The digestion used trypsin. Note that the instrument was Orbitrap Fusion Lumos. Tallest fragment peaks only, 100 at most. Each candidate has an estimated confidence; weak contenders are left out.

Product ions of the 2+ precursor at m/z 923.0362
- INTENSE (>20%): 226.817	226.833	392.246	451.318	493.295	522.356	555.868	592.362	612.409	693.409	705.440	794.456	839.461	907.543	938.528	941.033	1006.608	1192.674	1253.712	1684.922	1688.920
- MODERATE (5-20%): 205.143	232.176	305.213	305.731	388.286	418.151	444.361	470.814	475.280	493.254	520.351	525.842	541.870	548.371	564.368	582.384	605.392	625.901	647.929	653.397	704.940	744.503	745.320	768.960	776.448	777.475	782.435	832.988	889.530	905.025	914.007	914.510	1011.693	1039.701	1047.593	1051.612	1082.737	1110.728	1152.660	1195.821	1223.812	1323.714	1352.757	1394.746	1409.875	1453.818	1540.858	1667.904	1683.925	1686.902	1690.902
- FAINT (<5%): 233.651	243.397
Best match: [TMTpro]-STVTTLVGEMAK[TMTpro]
Certainty: firm, 99%
Modifications: a TMTpro tag on the N-terminus and a TMTpro tag on K12; Molecular formula: C68[13C]14H143N15[15N]4O25S; Calculated monoisotopic mass: 1844.0574 Da; Precursor mass error: +0.2 ppm; Intensity explained: 45%; Cleavages seen: 11 of 11
Fragment assignments:
y5	839.461
b7	1006.608
y1	451.318
b6	907.543
b5	794.456
y2	522.356
y6	938.528
b3	592.362
b2	493.295
b4	693.409
b9	1192.674
b1	392.246
y9	1253.712
b6-H2O	889.530
y8	1152.660
tag ion	305.213
y7	1051.612
y3	653.397
a3	564.368
b5-H2O	776.448
b10	1323.714
y4	782.435
b11	1394.746
y11	1453.818
b2-H2O	475.280